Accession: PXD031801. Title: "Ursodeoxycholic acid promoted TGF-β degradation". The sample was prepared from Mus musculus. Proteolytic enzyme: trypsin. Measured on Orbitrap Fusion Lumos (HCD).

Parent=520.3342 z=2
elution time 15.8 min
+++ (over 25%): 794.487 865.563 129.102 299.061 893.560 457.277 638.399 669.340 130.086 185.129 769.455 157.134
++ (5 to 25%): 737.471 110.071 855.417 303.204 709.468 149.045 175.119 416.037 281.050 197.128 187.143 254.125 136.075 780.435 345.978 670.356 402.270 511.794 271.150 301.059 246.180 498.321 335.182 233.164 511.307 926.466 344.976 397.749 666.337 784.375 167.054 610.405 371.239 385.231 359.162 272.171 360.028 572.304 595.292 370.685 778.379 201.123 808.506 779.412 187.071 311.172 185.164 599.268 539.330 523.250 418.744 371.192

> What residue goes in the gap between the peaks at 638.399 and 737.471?
The gap equals 99.072 and corresponds to valine (V), which has a residue mass of 99.068.

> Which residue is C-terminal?
K = lysine.

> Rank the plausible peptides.
TLRPAVVGVK
Est. probability: 0.99

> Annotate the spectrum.
ion	m/z
y1-H2O	129.102
y1-NH3	130.086
a2	187.143
b2-H2O	197.128
y2	246.180
y3	303.204
b3	371.239
b8++	397.749
y4	402.270
b5	539.330
a6	610.405
b6	638.399
a7	709.468
b7	737.471
b8	794.487
y8-NH3	808.506
a9	865.563
b9	893.560

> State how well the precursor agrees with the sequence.
The calculated value is m/z 520.3348, and the resulting error is -1.1 ppm.

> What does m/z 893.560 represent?
m/z 893.560 is due to b9, that is, the first 9 residues (TLRPAVVGV), charge 1+.

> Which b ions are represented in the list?
b3, b5, b6, b7, b8 and b9.